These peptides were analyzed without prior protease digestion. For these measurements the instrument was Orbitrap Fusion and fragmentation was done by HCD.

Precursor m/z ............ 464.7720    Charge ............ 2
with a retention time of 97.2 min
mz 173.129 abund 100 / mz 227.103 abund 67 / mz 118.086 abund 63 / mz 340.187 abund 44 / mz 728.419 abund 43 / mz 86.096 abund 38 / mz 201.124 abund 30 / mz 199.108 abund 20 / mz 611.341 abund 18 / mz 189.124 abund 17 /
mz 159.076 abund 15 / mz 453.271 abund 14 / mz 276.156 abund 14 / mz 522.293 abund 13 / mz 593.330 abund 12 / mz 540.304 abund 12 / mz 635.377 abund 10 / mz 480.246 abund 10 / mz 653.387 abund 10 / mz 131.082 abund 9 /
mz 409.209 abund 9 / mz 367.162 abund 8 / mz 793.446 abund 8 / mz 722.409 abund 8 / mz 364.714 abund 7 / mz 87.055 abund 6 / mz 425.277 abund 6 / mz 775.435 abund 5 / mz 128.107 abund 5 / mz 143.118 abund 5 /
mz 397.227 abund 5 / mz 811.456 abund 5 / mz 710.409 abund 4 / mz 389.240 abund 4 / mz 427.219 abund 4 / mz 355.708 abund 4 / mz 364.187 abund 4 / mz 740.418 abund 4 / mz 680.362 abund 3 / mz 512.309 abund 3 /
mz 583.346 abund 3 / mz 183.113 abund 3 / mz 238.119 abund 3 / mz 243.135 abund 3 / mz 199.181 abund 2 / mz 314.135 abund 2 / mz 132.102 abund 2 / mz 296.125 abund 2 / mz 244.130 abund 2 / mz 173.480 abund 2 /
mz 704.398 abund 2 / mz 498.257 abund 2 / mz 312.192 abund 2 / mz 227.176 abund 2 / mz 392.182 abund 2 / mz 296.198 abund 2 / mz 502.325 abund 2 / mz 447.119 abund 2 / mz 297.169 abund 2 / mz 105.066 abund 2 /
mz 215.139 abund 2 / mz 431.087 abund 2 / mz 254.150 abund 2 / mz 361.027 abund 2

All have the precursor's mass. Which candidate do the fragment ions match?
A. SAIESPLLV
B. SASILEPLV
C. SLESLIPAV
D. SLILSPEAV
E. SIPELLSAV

(E)

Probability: 99%
What each peak is: y1 at 118.086; y2 at 189.124; y3 at 276.156; y4 at 389.240; y5 at 502.325; y7 at 728.419; b2 at 201.124; b4 at 427.219; b5 at 540.304; b6 at 653.387; b7 at 740.418; b8 at 811.456; y7-H2O at 710.409; b2-H2O at 183.113; b4-H2O at 409.209; b5-H2O at 522.293; b6-H2O at 635.377; b7-H2O at 722.409; b8-H2O at 793.446; a2 at 173.129; a5 at 512.309; internal SA-CO at 131.082; internal SA at 159.076; internal PE-CO at 199.108; internal LL-CO at 199.181; internal EL-CO at 215.139; internal PE at 227.103; internal LL at 227.176; internal EL at 243.135; internal IPE at 340.187; internal IPEL at 453.271; internal PELLSA at 611.341; L/I immonium at 86.096